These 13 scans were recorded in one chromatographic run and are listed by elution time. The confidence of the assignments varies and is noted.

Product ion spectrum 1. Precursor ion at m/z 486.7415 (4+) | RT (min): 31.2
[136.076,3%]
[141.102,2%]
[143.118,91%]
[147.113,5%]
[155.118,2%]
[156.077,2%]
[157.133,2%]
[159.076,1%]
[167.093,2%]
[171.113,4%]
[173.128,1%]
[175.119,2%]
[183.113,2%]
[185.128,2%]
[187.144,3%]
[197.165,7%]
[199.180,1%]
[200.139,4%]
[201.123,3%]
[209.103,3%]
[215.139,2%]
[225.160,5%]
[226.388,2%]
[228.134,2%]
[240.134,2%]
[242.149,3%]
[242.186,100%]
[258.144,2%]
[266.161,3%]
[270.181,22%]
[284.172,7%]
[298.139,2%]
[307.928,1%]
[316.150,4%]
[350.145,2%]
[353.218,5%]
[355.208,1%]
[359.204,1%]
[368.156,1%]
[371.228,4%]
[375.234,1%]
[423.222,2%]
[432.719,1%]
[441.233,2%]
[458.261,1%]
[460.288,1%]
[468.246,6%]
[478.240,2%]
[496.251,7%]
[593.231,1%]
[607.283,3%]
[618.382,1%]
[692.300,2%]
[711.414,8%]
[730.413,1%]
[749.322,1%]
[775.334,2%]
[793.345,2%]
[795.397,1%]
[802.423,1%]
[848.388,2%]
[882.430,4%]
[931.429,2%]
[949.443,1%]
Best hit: (cam)-VPGHEDGVTISGLEPDHK (prob. 25%); VPGH(cam)EDGVTISGLEPDHK (prob. 10%)
The site of the modification is ambiguous.
Observed mass: 1942.937 Da
Interpreted peaks for the first candidate: y1+ = 147.113, y5+++ = 209.103, y2-H2O+ = 266.161, y2+ = 284.172, y4-H2O+ = 478.240, y4+ = 496.251, y5-H2O+ = 607.283, b6+ = 692.300, b7+ = 749.322, y7+ = 795.397, b8+ = 848.388, y8+ = 882.430, b9-H2O+ = 931.429, b9+ = 949.443

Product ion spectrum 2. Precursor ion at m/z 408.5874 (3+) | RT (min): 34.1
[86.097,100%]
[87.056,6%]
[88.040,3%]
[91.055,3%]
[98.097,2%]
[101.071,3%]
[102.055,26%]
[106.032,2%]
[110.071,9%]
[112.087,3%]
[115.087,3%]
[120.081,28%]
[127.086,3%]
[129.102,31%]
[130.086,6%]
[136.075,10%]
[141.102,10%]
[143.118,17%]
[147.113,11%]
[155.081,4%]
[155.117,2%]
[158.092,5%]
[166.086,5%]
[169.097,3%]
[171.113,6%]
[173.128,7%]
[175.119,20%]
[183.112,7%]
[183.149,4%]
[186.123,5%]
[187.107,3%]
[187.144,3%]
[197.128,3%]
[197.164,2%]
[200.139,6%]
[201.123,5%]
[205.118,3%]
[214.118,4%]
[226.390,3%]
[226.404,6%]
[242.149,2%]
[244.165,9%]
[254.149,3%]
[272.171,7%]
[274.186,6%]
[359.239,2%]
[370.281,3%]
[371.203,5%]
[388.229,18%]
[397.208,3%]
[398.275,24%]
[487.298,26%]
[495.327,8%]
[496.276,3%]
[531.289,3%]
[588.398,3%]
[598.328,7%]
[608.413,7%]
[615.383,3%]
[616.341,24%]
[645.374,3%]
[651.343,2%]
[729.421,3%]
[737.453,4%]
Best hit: KIVGPLEVNVR (prob. 99%)
Molecular formula: C55H98N16O15
Observed mass: 1222.740 Da
Interpreted peaks: L/I immonium = 86.097, N immonium = 87.056, E immonium = 102.055, R-NH3 immonium = 112.087, int(GP-CO) = 127.086, int(GP) = 155.081, y1-NH3+ = 158.092, y1+ = 175.119, int(VN-CO) = 186.123, int(VN) = 214.118, int(VGP) = 254.149, y2+ = 274.186, a4+ = 370.281, y3-NH3+ = 371.203, y3+ = 388.229, int(GPLE) = 397.208, b4+ = 398.275, y4+ = 487.298, b5+ = 495.327, y5-H2O+ = 598.328, b6+ = 608.413, y5+ = 616.341, y6+ = 729.421, b7+ = 737.453

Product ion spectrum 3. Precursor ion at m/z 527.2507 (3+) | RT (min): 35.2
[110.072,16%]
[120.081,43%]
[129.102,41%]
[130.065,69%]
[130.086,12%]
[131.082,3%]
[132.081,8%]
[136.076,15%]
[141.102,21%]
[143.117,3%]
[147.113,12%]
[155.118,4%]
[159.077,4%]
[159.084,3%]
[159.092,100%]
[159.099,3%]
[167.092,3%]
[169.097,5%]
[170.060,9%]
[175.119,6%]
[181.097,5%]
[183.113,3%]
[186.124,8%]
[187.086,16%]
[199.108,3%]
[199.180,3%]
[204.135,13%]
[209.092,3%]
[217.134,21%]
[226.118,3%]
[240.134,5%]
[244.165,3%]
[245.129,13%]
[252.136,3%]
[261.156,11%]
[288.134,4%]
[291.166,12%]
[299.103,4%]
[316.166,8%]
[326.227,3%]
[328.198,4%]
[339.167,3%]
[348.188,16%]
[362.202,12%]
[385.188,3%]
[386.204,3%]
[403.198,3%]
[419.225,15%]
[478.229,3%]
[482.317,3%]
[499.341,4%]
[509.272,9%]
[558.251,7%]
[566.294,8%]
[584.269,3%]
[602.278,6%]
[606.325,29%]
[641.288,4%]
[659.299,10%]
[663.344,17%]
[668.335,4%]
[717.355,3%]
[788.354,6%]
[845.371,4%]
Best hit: (cam)-KAADDTWEPFASGK (prob. 65%); K(cam)AADDTWEPFASGK (prob. 5%)
The site of the modification is ambiguous.
Observed mass: 1578.730 Da
Interpreted peaks for the first candidate: b2-H2O++ = 120.081, y1-H2O+ = 129.102, y1-NH3+ = 130.086, int(AS-CO) = 131.082, y1+ = 147.113, int(AS) = 159.077, W immonium = 159.092, b1+ = 186.124, y2+ = 204.135, int(PF-CO) = 217.134, b2-NH3+ = 240.134, int(PF) = 245.129, int(TW) = 288.134, y3+ = 291.166, int(PFA) = 316.166, b3+ = 328.198, y4+ = 362.202, int(PFAS) = 403.198, y5+ = 509.272, b5+ = 558.251, y6+ = 606.325, b6-H2O+ = 641.288, b6+ = 659.299, y7-H2O+ = 717.355, b7+ = 845.371

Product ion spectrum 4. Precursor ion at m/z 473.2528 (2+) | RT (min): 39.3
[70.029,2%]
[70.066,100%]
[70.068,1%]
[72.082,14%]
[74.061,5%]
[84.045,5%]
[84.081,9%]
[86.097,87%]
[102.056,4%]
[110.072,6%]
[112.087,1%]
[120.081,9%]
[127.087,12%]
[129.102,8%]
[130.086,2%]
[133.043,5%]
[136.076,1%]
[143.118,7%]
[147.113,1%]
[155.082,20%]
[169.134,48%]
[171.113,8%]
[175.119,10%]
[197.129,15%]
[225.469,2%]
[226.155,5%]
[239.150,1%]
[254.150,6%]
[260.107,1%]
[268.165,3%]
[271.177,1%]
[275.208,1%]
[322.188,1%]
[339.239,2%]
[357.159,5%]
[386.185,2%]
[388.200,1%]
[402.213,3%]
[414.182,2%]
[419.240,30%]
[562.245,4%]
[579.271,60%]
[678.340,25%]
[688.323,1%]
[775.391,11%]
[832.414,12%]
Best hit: LGPVC(cam)PFR (prob. 99%)
Molecular formula: C43H68N12O10S
Observed mass: 944.491 Da
Interpreted peaks: P immonium = 70.066, V immonium = 72.082, L/I immonium = 86.097, R-NH3 immonium = 112.087, F immonium = 120.081, int(GP-CO) = 127.087, C(cam) immonium = 133.043, a2+ = 143.118, int(GP) = 155.082, int(PV-CO) = 169.134, b2+ = 171.113, y1+ = 175.119, int(PV) = 197.129, int(GPV) = 254.150, int(VC(cam)) = 260.107, b3+ = 268.165, y2+ = 322.188, int(PVC(cam)) = 357.159, y6++ = 388.200, y3-NH3+ = 402.213, int(GPVC(cam)) = 414.182, y3+ = 419.240, y4-NH3+ = 562.245, y4+ = 579.271, y5+ = 678.340, y6+ = 775.391, y7+ = 832.414

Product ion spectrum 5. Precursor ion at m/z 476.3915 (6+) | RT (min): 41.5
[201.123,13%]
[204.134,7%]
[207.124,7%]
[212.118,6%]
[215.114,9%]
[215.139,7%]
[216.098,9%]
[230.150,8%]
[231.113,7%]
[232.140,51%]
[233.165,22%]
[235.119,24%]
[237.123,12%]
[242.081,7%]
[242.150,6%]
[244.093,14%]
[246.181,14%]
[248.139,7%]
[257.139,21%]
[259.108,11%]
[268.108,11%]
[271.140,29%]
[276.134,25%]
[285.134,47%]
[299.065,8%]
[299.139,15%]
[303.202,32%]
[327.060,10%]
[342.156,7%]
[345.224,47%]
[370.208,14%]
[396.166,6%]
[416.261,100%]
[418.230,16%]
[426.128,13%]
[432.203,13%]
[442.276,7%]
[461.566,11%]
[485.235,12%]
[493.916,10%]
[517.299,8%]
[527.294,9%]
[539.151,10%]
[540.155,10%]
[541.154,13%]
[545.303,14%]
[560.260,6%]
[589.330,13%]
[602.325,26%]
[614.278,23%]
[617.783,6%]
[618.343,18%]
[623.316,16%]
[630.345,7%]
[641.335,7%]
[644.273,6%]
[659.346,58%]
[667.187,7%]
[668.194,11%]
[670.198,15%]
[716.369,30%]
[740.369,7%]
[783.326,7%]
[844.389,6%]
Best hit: (cam)-LFQFHFHWGSTNEHGSEHTVDGVK (prob. 10%); LFQFHFHWGSTNEHGSEH(cam)TVDGVK (prob. 10%); LFQFHFHWGSTNEH(cam)GSEHTVDGVK (prob. 5%); LFQFH(cam)FHWGSTNEHGSEHTVDGVK (prob. 5%)
The site of the modification is ambiguous.
Observed mass: 2852.305 Da
Interpreted peaks for the first candidate: y2+ = 246.181, y3+ = 303.202, y4+ = 418.230, y12+++ = 432.203, y5+ = 517.299, y6+ = 618.343

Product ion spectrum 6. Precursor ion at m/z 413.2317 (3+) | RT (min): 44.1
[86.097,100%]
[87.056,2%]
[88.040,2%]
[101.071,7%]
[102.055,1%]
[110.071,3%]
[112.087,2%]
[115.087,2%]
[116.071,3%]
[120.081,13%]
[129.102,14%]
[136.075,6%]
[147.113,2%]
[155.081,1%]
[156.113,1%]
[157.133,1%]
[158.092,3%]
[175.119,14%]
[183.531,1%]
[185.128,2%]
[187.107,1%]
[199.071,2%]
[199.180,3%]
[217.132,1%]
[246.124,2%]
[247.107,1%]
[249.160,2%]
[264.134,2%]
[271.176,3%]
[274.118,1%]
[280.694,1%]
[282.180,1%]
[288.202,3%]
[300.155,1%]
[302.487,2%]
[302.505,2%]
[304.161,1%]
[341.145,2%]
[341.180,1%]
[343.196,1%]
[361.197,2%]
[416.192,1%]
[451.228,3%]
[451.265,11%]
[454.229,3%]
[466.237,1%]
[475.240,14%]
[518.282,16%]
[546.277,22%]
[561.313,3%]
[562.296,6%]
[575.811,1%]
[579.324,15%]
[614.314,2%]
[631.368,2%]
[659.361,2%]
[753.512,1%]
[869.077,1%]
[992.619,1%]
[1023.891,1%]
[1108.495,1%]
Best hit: (cam)-RFNALQYLR (prob. 65%)
Observed mass: 1236.673 Da
Interpreted peaks: L/I immonium = 86.097, N immonium = 87.056, Q immonium = 101.071, R-NH3 immonium = 112.087, F immonium = 120.081, Y immonium = 136.075, int(AL-CO) = 157.133, y1-NH3+ = 158.092, y1+ = 175.119, int(AL) = 185.128, y2-NH3+ = 271.176, y2+ = 288.202, b2+ = 361.197, y3+ = 451.265, b3+ = 475.240, a4+ = 518.282, b4+ = 546.277, y4-H2O+ = 561.313, y4-NH3+ = 562.296, y4+ = 579.324, a5+ = 631.368, b5+ = 659.361

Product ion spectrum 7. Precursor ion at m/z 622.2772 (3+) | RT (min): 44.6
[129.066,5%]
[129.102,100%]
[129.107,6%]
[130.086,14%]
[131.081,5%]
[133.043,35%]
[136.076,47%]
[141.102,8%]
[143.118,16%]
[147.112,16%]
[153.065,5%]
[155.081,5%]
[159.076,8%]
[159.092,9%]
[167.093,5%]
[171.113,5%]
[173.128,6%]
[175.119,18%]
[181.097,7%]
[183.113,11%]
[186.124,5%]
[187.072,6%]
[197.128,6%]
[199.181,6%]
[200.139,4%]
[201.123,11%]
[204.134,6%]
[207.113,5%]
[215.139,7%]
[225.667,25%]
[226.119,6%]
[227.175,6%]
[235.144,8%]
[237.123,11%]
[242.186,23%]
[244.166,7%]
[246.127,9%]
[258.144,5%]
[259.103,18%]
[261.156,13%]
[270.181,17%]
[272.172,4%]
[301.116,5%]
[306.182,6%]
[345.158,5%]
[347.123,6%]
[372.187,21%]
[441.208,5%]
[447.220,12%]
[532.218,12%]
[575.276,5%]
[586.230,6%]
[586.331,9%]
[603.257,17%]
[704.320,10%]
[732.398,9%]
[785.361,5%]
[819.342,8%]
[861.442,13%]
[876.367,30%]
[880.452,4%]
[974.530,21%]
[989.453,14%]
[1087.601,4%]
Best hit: (cam)-SNLC(cam)ALC(cam)IGDEQGENK (prob. 75%)
Observed mass: 1863.810 Da
Interpreted peaks: y1-H2O+ = 129.102, y1-NH3+ = 130.086, y2++ = 131.081, C(cam) immonium = 133.043, y1+ = 147.112, b2+ = 259.103, y2+ = 261.156, int(GEN) = 301.116, int(LC(cam)A) = 345.158, b3+ = 372.187, y4+ = 447.220, b4+ = 532.218, y5+ = 575.276, b5-NH3+ = 586.230, b5+ = 603.257, y6+ = 704.320, y7+ = 819.342, b7+ = 876.367, b8+ = 989.453

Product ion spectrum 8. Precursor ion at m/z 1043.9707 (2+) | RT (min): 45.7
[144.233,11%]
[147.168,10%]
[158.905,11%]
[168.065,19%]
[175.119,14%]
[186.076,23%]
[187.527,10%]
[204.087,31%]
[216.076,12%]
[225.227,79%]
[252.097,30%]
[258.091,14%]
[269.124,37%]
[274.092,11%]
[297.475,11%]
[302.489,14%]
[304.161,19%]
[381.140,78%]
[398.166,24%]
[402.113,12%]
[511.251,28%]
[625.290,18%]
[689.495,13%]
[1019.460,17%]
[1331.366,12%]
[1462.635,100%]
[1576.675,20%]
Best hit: unidentified
Observed mass: 2085.927 Da

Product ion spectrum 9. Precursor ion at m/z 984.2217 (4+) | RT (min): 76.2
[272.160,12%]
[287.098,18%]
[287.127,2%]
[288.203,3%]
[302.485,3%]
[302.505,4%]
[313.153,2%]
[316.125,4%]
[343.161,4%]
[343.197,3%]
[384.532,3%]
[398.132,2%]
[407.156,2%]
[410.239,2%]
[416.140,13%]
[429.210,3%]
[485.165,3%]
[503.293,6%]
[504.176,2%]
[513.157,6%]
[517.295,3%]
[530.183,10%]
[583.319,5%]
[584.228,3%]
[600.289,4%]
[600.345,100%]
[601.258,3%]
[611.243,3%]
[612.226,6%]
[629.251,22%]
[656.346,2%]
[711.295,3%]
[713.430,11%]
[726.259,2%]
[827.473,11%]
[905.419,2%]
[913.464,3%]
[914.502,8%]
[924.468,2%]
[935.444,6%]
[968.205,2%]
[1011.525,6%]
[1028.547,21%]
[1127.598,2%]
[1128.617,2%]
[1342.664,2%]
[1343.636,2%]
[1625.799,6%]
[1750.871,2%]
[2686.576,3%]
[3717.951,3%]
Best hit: (cam)-DNENVVNEYSSELEKHQLYIDETVNSNIPTNLR (prob. 35%)
Observed mass: 3932.858 Da
Interpreted peaks: b2+ = 287.098, y2+ = 288.203, int(NSN) = 316.125, int(ENV) = 343.161, b3-H2O+ = 398.132, int(NEY) = 407.156, b3+ = 416.140, int(NSNI) = 429.210, y4+ = 503.293, b4-NH3+ = 513.157, b4+ = 530.183, y5-NH3+ = 583.319, y5+ = 600.345, a5+ = 601.258, b5-H2O+ = 611.243, b5-NH3+ = 612.226, b5+ = 629.251, b6-NH3+ = 711.295, y6+ = 713.430, y7+ = 827.473, y8+ = 914.502, y9-NH3+ = 1011.525, y9+ = 1028.547, y30-H2O++ = 1750.871

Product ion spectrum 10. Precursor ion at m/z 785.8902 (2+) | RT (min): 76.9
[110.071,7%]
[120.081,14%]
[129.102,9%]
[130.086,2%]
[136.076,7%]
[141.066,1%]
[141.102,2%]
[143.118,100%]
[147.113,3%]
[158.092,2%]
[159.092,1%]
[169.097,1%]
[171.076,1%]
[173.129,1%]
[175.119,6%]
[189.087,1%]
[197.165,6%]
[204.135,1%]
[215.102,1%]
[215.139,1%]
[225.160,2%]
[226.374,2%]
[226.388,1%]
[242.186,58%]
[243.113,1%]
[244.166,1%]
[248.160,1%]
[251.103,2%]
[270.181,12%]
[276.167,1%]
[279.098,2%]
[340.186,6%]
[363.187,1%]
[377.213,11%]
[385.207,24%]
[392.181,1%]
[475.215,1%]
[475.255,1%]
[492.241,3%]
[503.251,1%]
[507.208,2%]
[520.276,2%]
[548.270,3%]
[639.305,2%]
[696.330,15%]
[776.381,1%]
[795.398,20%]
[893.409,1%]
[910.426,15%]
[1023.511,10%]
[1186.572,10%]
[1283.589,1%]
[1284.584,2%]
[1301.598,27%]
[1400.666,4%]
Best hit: (cam)-LVDYLDVGFDTTR (prob. 80%)
Observed mass: 1569.766 Da
Interpreted peaks: F immonium = 120.081, Y immonium = 136.076, a1+ = 143.118, y1-NH3+ = 158.092, y1+ = 175.119, int(VD) = 215.102, a2+ = 242.186, int(DY-CO) = 251.103, b2+ = 270.181, y2+ = 276.167, int(DY) = 279.098, y3+ = 377.213, b3+ = 385.207, int(DYL) = 392.181, y4-NH3+ = 475.215, y4+ = 492.241, y9-H2O++ = 503.251, int(DYLD) = 507.208, a4+ = 520.276, b4+ = 548.270, y5+ = 639.305, y6+ = 696.330, b6+ = 776.381, y7+ = 795.398, y8+ = 910.426, y9+ = 1023.511, y10+ = 1186.572, y11-H2O+ = 1283.589, y11-H2O+ M+1 = 1284.584, y11+ = 1301.598, y12+ = 1400.666

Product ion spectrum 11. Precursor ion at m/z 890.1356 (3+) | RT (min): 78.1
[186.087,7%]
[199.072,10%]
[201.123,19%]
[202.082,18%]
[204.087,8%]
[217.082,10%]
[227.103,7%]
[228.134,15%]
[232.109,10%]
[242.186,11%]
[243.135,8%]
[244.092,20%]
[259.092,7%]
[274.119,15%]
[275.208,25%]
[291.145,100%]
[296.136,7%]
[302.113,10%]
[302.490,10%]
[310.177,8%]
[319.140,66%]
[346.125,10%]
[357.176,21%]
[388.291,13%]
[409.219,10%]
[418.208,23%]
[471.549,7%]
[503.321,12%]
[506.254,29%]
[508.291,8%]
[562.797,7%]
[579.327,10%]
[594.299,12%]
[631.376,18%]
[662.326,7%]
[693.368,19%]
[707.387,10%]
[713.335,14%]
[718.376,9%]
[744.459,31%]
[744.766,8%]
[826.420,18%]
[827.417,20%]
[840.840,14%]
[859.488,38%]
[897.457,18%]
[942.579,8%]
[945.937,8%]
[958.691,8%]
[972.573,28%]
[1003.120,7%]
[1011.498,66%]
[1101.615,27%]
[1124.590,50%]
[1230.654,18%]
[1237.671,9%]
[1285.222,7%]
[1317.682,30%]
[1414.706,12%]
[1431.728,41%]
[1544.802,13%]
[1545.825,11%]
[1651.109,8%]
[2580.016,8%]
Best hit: (cam)-NFVASHIANILNSEELDIQDLKK (prob. 70%)
Observed mass: 2667.385 Da
Interpreted peaks: int(AN) = 186.087, int(SE-H2O) = 199.072, int(NS) = 202.082, int(SE) = 217.082, int(NI) = 228.134, int(LK) = 242.186, int(EL) = 243.135, int(QD) = 244.092, int(EE) = 259.092, y2+ = 275.208, a2+ = 291.145, int(ASH) = 296.136, b2-NH3+ = 302.113, b2+ = 319.140, int(SEE) = 346.125, int(DIQ) = 357.176, y3+ = 388.291, int(ASHI) = 409.219, b3+ = 418.208, y4+ = 503.321, b9++ = 506.254, b10++ = 562.797, y5+ = 631.376, b6+ = 713.335, y6+ = 744.459, b7+ = 826.420, y7+ = 859.488, b8+ = 897.457, y8+ = 972.573, b9+ = 1011.498, y9+ = 1101.615, b10+ = 1124.590, y10+ = 1230.654, b11+ = 1237.671, y11+ = 1317.682, y12-NH3+ = 1414.706, y12+ = 1431.728, y13+ = 1544.802

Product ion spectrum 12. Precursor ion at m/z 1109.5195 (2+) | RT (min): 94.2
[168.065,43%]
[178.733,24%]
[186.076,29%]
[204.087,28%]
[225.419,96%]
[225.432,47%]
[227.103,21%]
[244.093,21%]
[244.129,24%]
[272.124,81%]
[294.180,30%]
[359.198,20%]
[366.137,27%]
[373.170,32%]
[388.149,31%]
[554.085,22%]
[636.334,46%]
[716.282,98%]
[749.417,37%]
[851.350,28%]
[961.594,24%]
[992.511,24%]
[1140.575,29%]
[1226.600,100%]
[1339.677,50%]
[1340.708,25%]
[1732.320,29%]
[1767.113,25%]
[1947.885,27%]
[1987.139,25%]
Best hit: (cam)-VDTDGNGYISFNELNDLFK (prob. 70%)
Observed mass: 2217.024 Da
Interpreted peaks: int(NE) = 244.093, a2+ = 244.129, b2+ = 272.124, y2+ = 294.180, b3+ = 373.170, y5+ = 636.334, b7+ = 716.282, y6+ = 749.417, y10+ = 1226.600, y11+ = 1339.677

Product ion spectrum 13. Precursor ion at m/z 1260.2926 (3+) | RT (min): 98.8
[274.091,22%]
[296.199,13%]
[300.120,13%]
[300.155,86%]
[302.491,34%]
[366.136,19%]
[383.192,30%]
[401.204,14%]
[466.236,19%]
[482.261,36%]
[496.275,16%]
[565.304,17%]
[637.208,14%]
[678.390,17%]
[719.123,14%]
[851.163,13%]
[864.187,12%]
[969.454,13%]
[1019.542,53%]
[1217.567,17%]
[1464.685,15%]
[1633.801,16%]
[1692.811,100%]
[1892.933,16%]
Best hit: LGELTVTDATPDSLSLSWTVPEGQFDH(cam)FLVQYR (prob. 40%)
Observed mass: 3777.856 Da
Interpreted peaks: int(PDS) = 300.120, b3+ = 300.155, int(VPEG) = 383.192, int(GELT) = 401.204, y3+ = 466.236, b5-H2O+ = 496.275, y4+ = 565.304, y5+ = 678.390, y7+ = 1019.542, y13+ = 1692.811, y15+ = 1892.933

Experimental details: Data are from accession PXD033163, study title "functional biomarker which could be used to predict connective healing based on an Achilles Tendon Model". Organism(s): Homo sapiens. Tendon biopsies from patients with acute Achilles tendon rupture taken during surgical repair were profiled by label-free proteomics to find proteins prognostic of good versus poor 1-year patient-reported and functional outcome. The candidate eEF2 was then studied by gene silencing in fibroblasts. Conditions of this sample: material: Achilles tendon biopsy; clinical group: acute Achilles tendon rupture; method: C18 nanoLC, Q Exactive HF, data-dependent HCD. Proteins were proteolysed with trypsin. Fragmented using HCD.